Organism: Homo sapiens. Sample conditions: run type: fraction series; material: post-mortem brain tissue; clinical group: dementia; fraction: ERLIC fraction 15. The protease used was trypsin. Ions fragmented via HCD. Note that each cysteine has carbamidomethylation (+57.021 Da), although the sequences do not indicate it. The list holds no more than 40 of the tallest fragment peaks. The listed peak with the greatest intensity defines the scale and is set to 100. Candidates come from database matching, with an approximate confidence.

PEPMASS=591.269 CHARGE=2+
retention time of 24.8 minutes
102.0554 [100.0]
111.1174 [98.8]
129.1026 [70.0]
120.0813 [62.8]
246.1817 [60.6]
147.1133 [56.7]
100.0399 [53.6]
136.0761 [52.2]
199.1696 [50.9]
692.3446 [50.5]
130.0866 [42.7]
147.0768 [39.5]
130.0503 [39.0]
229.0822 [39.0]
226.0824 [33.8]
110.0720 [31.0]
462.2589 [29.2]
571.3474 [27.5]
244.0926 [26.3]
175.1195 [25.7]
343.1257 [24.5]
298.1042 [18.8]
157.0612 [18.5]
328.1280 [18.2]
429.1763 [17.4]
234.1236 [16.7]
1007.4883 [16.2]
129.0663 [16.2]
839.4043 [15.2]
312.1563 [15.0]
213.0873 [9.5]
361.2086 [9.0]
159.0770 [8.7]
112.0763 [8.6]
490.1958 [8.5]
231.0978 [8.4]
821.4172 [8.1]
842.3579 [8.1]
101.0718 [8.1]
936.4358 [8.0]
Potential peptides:
1. (+42.01)-GENFTETDVK | very strong
PTMs: acetylation on the N-terminus; Theoretical neutral mass: 1180.5248 Da; Share of listed intensity explained: 50%; Bonds covered: 8 of 9; From protein: Major prion protein (PRNP, P04156); Taxon: Homo sapiens; Neutral mass: 1180.523 Da
What each peak is: 100.0399 = b1 | 102.0554 = immonium E | 120.0813 = immonium F | 129.1026 = y1-H2O | 130.0866 = y1-NH3 | 147.1133 = y1 | 229.0822 = b2 | 246.1817 = y2 | 343.1257 = b3 | 361.2086 = y3 | 462.2589 = y4 | 490.1958 = b4 | 692.3446 = y6 | 821.4172 = y7-H2O | 936.4358 = y8-NH3